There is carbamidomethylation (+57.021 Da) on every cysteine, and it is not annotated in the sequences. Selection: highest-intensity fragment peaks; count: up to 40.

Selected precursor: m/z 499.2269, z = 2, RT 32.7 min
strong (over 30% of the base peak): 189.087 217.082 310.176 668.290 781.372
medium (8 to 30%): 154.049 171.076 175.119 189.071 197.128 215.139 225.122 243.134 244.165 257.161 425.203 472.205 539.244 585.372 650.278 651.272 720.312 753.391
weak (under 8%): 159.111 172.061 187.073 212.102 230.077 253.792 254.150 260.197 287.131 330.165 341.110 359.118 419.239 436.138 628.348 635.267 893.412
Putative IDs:
* SEIENDYK: almost certain, 99%
Elemental formula: C42H64N10O18; Calculated monoisotopic mass: 996.4400 Da; Error: -0.8 ppm; Bond coverage: 5 of 7; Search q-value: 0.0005; From protein: Glutamate synthase [NADPH] large chain (gltB, O67512); Neutral mass: 996.439 Da; Specificity: one end was not made by the enzyme; Stretches of unproven order: S1-E2, Y7-K8
Marked peaks:
m/z 189.087: a2+
m/z 215.139: internal EI-CO
m/z 217.082: b2+
m/z 225.122: internal EI-H2O
m/z 230.077: internal ND
m/z 243.134: internal EI
m/z 310.176: y2+
m/z 330.165: b3+
m/z 341.110: internal END-H2O
m/z 359.118: internal END
m/z 425.203: y3+
m/z 472.205: internal IEND
m/z 539.244: y4+
m/z 650.278: y5-H2O+
m/z 668.290: y5+
m/z 781.372: y6+

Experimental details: This one is from Aquifex aeolicus. Recorded for this sample: strain: VF5; material: cells; medium: SME mineral medium with thiosulfate under H2/CO2; time: late exponential phase; extract: total protein extract (5% SDS), S-Trap digestion. Enzyme used for proteolysis: trypsin. Peptides were fragmented with HCD and the spectra were recorded on Q Exactive.